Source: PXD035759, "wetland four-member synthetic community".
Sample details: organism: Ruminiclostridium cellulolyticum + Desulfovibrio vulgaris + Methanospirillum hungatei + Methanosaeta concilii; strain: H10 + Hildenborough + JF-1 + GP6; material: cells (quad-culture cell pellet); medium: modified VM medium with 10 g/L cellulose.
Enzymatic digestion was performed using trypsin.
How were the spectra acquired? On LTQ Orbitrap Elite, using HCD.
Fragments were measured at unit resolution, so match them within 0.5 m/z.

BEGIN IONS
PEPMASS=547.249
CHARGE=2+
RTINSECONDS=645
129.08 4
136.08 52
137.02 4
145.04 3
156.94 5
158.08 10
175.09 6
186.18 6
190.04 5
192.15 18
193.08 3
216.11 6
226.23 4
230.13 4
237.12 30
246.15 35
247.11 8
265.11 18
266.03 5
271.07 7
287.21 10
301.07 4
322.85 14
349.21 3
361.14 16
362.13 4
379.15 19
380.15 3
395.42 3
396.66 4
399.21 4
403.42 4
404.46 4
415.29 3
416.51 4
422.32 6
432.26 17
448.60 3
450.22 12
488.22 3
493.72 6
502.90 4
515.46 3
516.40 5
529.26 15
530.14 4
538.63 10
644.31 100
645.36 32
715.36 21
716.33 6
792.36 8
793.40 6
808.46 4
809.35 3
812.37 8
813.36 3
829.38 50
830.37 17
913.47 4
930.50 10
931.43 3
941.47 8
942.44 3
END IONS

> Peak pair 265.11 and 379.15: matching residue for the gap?
The distance between the peaks is 114.04, which fits the residue mass of asparagine (N), 114.04.

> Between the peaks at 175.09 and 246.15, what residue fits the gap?
The gap comes to 71.06. The residue that fits is alanine (A), residue mass 71.04.

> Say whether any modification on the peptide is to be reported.
Negative.

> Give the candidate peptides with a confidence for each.
#1 YTNAPDADAR - firm

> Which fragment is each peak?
{"y1-17": 158.08, "y1": 175.09, "a2": 237.12, "y2": 246.15, "b2": 265.11, "y6^2+": 322.85, "y3 or b3-18": 361.14, "b3": 379.15, "b3 isotope": 380.15, "y4": 432.26, "b4": 450.22, "b5-18 or y5-18": 529.26, "y6": 644.31, "y6 isotope": 645.36, "y7": 715.36, "y8-17": 812.37, "y8-17 isotope": 813.36, "y8": 829.38, "y9-17": 913.47, "y9": 930.50, "y9 isotope": 931.43}